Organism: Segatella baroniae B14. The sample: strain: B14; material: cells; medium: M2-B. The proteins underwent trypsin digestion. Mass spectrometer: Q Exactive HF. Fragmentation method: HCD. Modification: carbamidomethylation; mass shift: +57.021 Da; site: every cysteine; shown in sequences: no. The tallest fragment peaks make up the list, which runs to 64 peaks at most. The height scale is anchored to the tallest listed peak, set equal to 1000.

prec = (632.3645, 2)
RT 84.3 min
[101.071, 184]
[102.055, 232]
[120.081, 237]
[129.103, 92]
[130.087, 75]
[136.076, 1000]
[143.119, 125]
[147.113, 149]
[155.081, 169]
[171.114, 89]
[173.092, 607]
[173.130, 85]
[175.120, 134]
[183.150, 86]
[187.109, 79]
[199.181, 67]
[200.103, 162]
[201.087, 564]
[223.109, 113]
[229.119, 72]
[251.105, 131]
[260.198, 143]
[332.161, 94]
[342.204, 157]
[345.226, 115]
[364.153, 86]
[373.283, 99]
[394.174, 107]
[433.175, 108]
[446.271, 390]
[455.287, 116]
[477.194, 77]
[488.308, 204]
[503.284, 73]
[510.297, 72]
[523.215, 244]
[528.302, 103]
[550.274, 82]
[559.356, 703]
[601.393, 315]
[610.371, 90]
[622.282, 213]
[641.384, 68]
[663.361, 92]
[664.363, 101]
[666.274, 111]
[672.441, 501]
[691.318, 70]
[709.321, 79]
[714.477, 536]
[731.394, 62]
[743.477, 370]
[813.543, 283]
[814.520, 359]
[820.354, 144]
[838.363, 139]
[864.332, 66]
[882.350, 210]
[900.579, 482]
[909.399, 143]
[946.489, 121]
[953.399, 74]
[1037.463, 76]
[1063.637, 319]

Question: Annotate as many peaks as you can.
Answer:
* 102.06 = imm(E)
* 129.10 = y(1)-H2O
* 130.09 = y(1)-NH3
* 136.08 = imm(Y)
* 147.11 = y(1)
* 173.09 = a(2)
* 201.09 = b(2)
* 260.20 = y(2)
* 342.20 = LLD internal
* 364.15 = b(3)
* 373.28 = y(3)
* 433.18 = b(4)-H2O
* 455.29 = LLDI internal
* 488.31 = y(4)
* 601.39 = y(5)
* 714.48 = y(6)
* 813.54 = y(7)
* 900.58 = y(8)
* 1063.64 = y(9)

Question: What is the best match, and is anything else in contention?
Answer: AEYSVLLDILK
Certainty: confident, 99%

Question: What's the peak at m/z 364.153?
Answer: That's b(3) at m/z 364.153, in other words the first 3 residues (AEY), charge 1+.